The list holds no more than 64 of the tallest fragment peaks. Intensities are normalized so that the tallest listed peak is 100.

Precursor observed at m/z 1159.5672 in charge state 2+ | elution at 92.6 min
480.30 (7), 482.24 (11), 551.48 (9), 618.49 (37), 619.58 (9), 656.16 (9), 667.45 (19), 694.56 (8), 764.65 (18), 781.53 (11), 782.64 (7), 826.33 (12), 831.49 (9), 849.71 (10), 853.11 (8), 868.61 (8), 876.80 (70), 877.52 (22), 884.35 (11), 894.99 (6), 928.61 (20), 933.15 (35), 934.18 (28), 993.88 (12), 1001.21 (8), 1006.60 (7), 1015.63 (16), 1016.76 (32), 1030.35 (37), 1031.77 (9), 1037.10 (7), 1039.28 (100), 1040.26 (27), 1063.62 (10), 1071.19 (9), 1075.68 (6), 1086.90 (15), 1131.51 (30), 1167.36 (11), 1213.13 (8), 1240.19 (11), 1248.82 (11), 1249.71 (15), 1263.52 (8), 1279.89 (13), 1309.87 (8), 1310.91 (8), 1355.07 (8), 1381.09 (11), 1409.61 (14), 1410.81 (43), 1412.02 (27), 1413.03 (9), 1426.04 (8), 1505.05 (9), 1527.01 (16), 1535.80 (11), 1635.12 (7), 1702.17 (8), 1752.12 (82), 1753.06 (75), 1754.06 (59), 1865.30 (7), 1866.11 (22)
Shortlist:
* LKPDIPEDTYMSFYPMSKR 99%
Elemental formula: C105H160N24O31S2
Calculated mass: 2317.1123 Da
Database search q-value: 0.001
Neutral mass: 2317.120 Da
Peaks accounted for:
m/z 618.49: y5
m/z 781.53: y6
m/z 928.61: y7
m/z 1015.63: y8
m/z 1309.87: y10
m/z 1410.81: y11
m/z 1752.12: y14
m/z 876.80: y14 2+
m/z 933.15: y15 2+
m/z 1039.28: y17 2+
m/z 619.58: y5 isotope
m/z 782.64: y6 isotope
m/z 1310.91: y10 isotope
m/z 1753.06: y14 isotope

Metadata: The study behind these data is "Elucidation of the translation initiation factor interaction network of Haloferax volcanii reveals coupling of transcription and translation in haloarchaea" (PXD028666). Sample origin: Haloferax volcanii. The study maps the protein-protein interaction network of archaeal translation initiation factors and RNA polymerase subunits in Haloferax volcanii. N-terminally His6-tagged baits were overproduced in deletion or wild-type strains, affinity isolated under high salt, and co-isolated proteins identified by LC-MS/MS, with DHFR-overproducing and empty-vector strains as negative controls, in three biological replicates. Nickel-chelating Sepharose affinity eluates dialyzed, trypsin digested, C18 desalted; nanoLC on 50 cm C18 column, Orbitrap Velos Pro, data-dependent CID or HCD MS/MS; Proteome Discoverer SEQUEST search. Sample conditions: material: cytoplasmic extract, nickel affinity eluate; extract: His6-tag co-affinity isolation, tryptic digest. Proteolytic enzyme: trypsin. Data were collected with CID fragmentation on LTQ Orbitrap Velos. Fragments were measured at unit resolution, so match them within 0.5 m/z.